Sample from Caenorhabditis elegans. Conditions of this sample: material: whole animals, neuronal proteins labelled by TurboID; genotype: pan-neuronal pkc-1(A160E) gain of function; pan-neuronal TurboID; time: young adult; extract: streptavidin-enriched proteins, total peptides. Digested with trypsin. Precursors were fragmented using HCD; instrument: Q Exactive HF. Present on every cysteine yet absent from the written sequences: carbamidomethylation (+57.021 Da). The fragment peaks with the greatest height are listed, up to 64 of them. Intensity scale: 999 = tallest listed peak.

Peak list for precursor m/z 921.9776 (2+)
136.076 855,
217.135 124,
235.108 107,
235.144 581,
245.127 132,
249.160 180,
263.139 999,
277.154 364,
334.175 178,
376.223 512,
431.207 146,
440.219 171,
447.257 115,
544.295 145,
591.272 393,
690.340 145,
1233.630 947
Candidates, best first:
1) VYLYAPFWLVNNTDK (prob. 0.90)
Chemical formula: C90H127N19O23
Precursor mass error: +2.9 ppm
Explained intensity: 93%
Cleavages seen: 5 of 14
Organism: Caenorhabditis elegans
Residues the ladder does not order: V1-Y2, Y4-A5, P6-L9, N11-K15
Marked peaks: 591.27 = y5 | 690.34 = y6 +V | 1233.63 = y10 | 263.14 = b2 +VY | 376.22 = b3 +L | 245.13 = b2-H2O | 235.14 = a2 | 235.11 = internal-YA | 249.16 = internal-YL-CO | 277.15 = internal-YL | 431.21 = internal-PFW | 440.22 = internal-YLY | 544.30 = internal-PFWL | 136.08 = imm(Y)